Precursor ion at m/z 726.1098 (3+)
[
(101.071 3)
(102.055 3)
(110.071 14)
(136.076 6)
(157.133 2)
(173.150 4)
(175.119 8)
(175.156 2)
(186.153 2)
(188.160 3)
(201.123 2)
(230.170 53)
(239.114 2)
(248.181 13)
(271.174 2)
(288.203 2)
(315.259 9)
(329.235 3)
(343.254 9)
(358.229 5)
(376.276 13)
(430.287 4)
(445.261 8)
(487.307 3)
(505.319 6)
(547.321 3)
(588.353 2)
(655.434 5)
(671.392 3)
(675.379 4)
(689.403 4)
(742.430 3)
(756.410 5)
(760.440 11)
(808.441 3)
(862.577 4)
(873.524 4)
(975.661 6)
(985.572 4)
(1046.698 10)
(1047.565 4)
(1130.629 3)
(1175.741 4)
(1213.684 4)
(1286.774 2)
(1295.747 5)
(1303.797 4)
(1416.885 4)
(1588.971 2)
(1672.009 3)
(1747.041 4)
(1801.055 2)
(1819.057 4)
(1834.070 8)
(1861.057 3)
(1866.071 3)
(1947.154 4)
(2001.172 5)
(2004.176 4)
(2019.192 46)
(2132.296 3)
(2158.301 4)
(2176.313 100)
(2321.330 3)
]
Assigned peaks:
376.276,y1+
505.319,y2+
862.577,y3+
975.661,y4+
1046.698,y5+
1175.741,y6+
1303.797,y7+
1416.885,y8+
1588.971,y10+
1747.041,y12+
1834.070,y13+
343.254,b1+
430.287,b2+
487.307,b3+
588.353,b4+
689.403,b5+
760.440,b6+
873.524,b7+
1130.629,b9+
1672.009,b12+
1801.055,b13+
1286.774,y7-NH3+
671.392,b5-H2O+
742.430,b6-H2O+
315.259,a1+
2176.313,precursor+
101.071,Q immonium
102.055,E immonium
230.170,cleaved tag
Candidates:
#1 (tmt)-ISGTTALQEALK(tmt)EK(tmt), 99%
PTMs: a TMT 6/10/11-plex tag on the N-terminus, a TMT 6/10/11-plex tag on K12 and a TMT 6/10/11-plex tag on K14 | Calculated mass: 2175.3083 Da | Intensity explained: 60% | Cleavages seen: 13 of 13 | Residues the ladder does not order: none

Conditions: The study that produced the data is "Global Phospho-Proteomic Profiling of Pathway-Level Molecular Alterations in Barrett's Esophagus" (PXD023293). Organism: Homo sapiens. Experimental condition: material: esophageal biopsy; multiplexed: Barrett's esophagus, paired adjacent normal and non-Barrett's control biopsies. Proteolysis: trypsin. Instrument | Q Exactive HF-X. Where isotope peaks gave a fragment's charge, it was converted to its singly charged m/z.